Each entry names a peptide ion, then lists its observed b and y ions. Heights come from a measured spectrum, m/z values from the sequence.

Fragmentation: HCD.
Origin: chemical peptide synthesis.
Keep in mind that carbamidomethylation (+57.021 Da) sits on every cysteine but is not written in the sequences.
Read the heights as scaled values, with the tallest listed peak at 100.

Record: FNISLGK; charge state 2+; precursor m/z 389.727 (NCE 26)
147.113 : 15 y1
204.134 : 81 y2
259.171 : 1 y5++
262.119 : 89 b2
317.218 : 42 y3
375.203 : 5 b3
404.250 : 99 y4
462.235 : 5 b4
517.334 : 100 y5
631.377 : 88 y6

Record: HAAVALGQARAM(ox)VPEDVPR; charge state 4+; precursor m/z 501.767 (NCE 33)
175.119 : 9 y1
209.103 : 43 b2
272.172 : 19 y2
280.140 : 20 b3
282.169 : 2 b6++
310.679 : 5 b7++
356.685 : 39 y6++
371.240 : 51 y3
379.209 : 36 b4
450.246 : 100 b5
486.267 : 37 y4
488.278 : 7 b10++
523.796 : 20 b11++
563.330 : 17 b6
593.306 : 2 y10++
597.314 : 64 b12++
615.310 : 37 y5
620.352 : 5 b7
628.824 : 13 y11++
646.848 : 14 b13++
692.854 : 9 y12++
712.362 : 93 y6
721.364 : 31 y13++
915.470 : 1 b18++

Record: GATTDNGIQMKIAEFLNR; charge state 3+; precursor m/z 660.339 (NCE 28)
129.066 : 16 b2
175.119 : 4 y1
230.114 : 27 b3
275.161 : 3 y4++
289.162 : 4 y2
402.246 : 8 y3
495.790 : 8 y8++
549.314 : 22 y4
561.310 : 10 y9++
625.340 : 18 y10++
651.330 : 12 b13++
678.357 : 32 y5
681.882 : 7 y11++
710.392 : 41 y12++
749.394 : 48 y6
767.414 : 56 y13++
824.927 : 100 y14++
862.478 : 40 y7
875.451 : 97 y15++
925.975 : 48 y16++
990.573 : 10 y8
1121.614 : 10 y9
1249.672 : 3 y10

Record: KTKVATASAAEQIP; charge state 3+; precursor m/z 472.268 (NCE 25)
116.071 : 100 y1
229.155 : 6 y2
230.150 : 1 b2
358.245 : 1 b3
429.756 : 4 b9++
457.313 : 2 b4
465.274 : 14 b10++
528.350 : 2 b5
529.796 : 27 b11++
593.825 : 97 b12++
629.398 : 2 b6
650.367 : 26 b13++
700.435 : 3 b7
787.467 : 2 b8
858.504 : 3 b9
929.541 : 4 b10
1058.584 : 5 b11
1186.643 : 5 b12

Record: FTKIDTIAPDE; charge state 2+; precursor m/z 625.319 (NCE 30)
148.060 : 3 y1
249.123 : 2 b2
263.087 : 13 y2
360.140 : 100 y3
377.218 : 2 b3
431.177 : 19 y4
490.302 : 3 b4
605.329 : 4 b5
706.377 : 5 b6
819.461 : 7 b7
890.498 : 16 b8
1001.515 : 2 y9
1102.563 : 1 y10